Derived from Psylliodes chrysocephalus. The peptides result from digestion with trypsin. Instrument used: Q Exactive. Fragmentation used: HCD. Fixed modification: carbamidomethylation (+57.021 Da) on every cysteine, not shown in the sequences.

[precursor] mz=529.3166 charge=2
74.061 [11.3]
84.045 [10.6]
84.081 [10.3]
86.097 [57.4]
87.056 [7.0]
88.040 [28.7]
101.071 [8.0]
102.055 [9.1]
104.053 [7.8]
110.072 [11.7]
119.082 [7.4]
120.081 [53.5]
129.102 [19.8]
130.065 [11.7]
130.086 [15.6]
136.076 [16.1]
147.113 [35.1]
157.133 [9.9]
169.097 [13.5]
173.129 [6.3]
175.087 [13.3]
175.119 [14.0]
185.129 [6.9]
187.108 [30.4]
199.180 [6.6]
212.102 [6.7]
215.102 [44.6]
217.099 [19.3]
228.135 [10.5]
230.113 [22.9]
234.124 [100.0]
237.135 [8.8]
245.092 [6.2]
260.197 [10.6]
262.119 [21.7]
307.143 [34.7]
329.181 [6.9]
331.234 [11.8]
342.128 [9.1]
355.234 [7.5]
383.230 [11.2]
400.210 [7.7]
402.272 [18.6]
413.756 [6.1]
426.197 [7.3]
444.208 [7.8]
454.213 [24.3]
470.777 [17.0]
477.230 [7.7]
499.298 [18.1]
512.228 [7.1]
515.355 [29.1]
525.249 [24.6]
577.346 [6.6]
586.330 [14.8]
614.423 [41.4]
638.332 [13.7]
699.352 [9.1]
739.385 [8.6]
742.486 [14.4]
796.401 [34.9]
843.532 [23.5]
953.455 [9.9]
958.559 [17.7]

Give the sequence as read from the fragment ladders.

Precursor at m/z 529.3166 and 2+, hence neutral mass 1056.619 Da.

y series read C-terminus first; origin at water plus a proton (19.018):
y1 147.113: +128.095 = K
y2 260.197: +113.084 = L/I
y3 331.234: +71.037 = A
y4 402.272: +71.038 = A
y5 515.355: +113.083 = L/I
y6 614.423: +99.068 = V
y7 742.486: +128.063 = Q
y8 843.532: +101.046 = T
y9 958.559: +115.027 = D
The last y ion falls 99.07 short of MH+, which corresponds to V

The b-ion series, read from the N-terminus, with a start of 1.007 (one proton):
b2 215.102: +214.095 = a gap that fits D + V (order open)
b4 444.208: +229.106 = a gap that fits Q + T (order open)

The peptide VDTQVLAAIK is the match, with a theoretical mass of 1056.618 Da. The masses do not tell L from I, so that choice is not read from the ladders.

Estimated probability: 0.99
Fragment assignments: [(147.113, "y_1 +K"), (260.197, "y_2 +I"), (331.234, "y_3 +A"), (402.272, "y_4 +A"), (515.355, "y_5 +L"), (614.423, "y_6 +V"), (742.486, "y_7 +Q"), (843.532, "y_8 +T"), (958.559, "y_9 +D"), (215.102, "b_2 +VD"), (444.208, "b_4 +TQ"), (129.102, "y_1-H2O"), (130.086, "y_1-NH3"), (413.756, "y_8-NH3++"), (470.777, "y_9-H2O++"), (426.197, "b_4-H2O"), (187.108, "a_2"), (329.181, "int TQV"), (355.234, "int VLAA"), (74.061, "T immonium"), (84.045, "Q-NH3 immonium"), (84.081, "K-NH3 immonium"), (86.097, "L/I immonium"), (88.040, "D immonium"), (101.071, "Q immonium")]
Likely co-fragmented peptide: NFGTLAFCK (2+, m/z 529.26): b_2 262.119, y_2 307.143, y_3 454.213, y_4 525.249, y_5 638.332, y_6 739.385, y_7 796.401